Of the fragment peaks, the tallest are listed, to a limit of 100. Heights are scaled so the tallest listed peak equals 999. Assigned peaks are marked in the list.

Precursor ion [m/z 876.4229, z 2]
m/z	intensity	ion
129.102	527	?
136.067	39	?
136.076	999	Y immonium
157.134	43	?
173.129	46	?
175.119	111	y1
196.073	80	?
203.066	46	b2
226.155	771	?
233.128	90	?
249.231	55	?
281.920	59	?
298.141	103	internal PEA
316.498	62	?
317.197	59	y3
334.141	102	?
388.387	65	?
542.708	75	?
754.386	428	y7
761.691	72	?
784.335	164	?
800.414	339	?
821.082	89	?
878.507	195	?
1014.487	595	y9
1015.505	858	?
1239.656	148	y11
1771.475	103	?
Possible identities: {"SDYFPKPYPNPEAAR": "90%"}
PTMs: none
Monoisotopic mass: 1750.8315 Da
Mass error: -0.1 ppm
Matched intensity: 39%
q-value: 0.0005
Protein: Cytochrome c1, heme protein, mitochondrial (Cyc1, Q9D0M3)
Organism: Mus musculus
Specificity: one end was not made by the enzyme
Order taken from the database: S1-D2, Y3-F4, P5-K6, P7-Y8, P9-E12

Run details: Species of origin: Mus musculus. Recorded for this sample: material: heart mitochondria; extract: digitonin, BN-PAGE gel slices. The enzyme used for digestion was trypsin. The instrument used was Q Exactive. The software merged each recognised isotope cluster into one peak at charge 1.